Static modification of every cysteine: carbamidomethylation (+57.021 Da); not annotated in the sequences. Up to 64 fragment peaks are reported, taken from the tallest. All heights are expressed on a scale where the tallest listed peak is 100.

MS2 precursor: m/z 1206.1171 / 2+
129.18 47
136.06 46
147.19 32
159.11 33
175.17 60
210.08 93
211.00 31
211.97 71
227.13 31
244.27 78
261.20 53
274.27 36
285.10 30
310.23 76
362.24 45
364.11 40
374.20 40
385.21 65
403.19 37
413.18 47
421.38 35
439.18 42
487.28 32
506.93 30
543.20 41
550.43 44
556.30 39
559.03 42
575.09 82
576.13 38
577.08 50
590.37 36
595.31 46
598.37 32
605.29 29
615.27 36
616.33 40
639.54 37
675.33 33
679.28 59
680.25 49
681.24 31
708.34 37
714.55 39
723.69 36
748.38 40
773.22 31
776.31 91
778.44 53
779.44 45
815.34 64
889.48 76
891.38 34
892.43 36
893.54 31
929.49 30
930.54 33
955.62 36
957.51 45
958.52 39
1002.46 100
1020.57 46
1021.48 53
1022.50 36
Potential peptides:
#1 (pyro)-QPGFPEHILPAYLEQLGVEYK	0.99
Mods: cyclisation to pyroglutamate on the N-terminus; Chemical formula: C115H167N25O32; Backbone bonds with an ion: 9 of 20; Observed mass: 2410.220 Da
Ions assigned: y1 = 147.19, y2 = 310.23, y3 = 439.18, y5 = 595.31, y6 = 708.34, b4 = 413.18, b7 = 776.31, b8 = 889.48, b9 = 1002.46, imm. Y = 136.06

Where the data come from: Species of origin: Salmonella phage SPN3US. Conditions of this sample: material: cells; medium: M9CA medium with glucose. Enzyme used for proteolysis: trypsin. Spectra were acquired on Orbitrap Fusion Lumos. MS2 resolution: low (0.5 m/z tolerance).